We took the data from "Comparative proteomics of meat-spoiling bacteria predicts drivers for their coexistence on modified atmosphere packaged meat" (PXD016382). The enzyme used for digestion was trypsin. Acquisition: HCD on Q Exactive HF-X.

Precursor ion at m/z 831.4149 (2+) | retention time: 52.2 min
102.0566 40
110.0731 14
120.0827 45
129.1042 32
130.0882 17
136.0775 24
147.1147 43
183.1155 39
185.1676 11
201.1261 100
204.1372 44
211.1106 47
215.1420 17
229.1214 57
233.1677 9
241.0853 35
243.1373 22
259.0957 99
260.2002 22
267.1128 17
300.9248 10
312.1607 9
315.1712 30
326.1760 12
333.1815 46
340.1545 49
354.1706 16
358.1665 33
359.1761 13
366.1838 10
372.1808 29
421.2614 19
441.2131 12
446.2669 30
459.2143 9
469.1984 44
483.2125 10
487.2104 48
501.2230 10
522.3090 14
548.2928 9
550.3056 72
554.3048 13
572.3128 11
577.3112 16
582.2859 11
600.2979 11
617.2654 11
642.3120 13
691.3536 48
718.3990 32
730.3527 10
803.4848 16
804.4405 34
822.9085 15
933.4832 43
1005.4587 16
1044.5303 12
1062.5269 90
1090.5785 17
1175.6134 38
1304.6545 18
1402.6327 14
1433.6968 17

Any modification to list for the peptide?
No, none to report.

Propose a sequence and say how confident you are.
EVEEIEEINMIEGK
Probability correct: 99%

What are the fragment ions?
m/z 147.1147: y1
m/z 204.1372: y2
m/z 333.1815: y3
m/z 446.2669: y4
m/z 577.3112: y5
m/z 691.3536: y6
m/z 804.4405: y7
m/z 933.4832: y8
m/z 1062.5269: y9
m/z 1175.6134: y10
m/z 1304.6545: y11
m/z 1433.6968: y12
m/z 229.1214: b2
m/z 358.1665: b3
m/z 487.2104: b4
m/z 600.2979: b5
m/z 129.1042: y1-H2O
m/z 130.0882: y1-NH3
m/z 315.1712: y3-H2O
m/z 211.1106: b2-H2O
m/z 340.1545: b3-H2O
m/z 469.1984: b4-H2O
m/z 582.2859: b5-H2O
m/z 102.0566: a1
m/z 201.1261: a2
m/z 459.2143: a4
m/z 215.1420: internal-EI-CO
m/z 241.0853: internal-EE-H2O
m/z 243.1373: internal-EI
m/z 259.0957: internal-EE
m/z 354.1706: internal-EEI-H2O
m/z 372.1808: internal-EEI
m/z 501.2230: internal-EEIE